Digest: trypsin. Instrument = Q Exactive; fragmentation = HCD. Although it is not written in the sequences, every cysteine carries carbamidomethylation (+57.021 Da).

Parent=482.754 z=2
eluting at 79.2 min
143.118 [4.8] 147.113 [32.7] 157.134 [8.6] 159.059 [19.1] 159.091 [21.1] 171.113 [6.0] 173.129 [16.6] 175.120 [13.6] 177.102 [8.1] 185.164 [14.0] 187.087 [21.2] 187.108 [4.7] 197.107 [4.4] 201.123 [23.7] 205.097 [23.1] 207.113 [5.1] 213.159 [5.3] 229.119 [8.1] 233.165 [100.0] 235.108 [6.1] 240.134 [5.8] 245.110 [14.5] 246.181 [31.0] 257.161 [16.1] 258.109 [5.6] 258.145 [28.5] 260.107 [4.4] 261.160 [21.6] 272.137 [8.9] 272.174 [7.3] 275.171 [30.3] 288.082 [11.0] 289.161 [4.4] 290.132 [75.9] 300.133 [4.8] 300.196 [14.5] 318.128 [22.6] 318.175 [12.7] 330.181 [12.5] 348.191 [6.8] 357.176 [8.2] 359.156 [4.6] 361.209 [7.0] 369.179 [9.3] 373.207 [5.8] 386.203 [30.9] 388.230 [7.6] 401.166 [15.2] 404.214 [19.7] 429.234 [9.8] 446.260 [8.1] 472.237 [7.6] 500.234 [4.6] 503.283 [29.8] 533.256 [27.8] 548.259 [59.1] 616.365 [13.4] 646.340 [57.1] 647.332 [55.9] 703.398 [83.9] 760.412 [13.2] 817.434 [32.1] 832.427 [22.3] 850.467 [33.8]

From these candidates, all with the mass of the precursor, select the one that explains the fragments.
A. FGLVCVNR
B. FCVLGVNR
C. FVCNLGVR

The answer is A, FGLVCVNR.

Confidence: very strong
Annotation:
ion	m/z
y1	175.120
a2	177.102
b2-H2O	187.087
b2	205.097
y2-NH3	272.137
y2	289.161
y3	388.230
y4	548.259
y5	647.332
y6	760.412
y7	817.434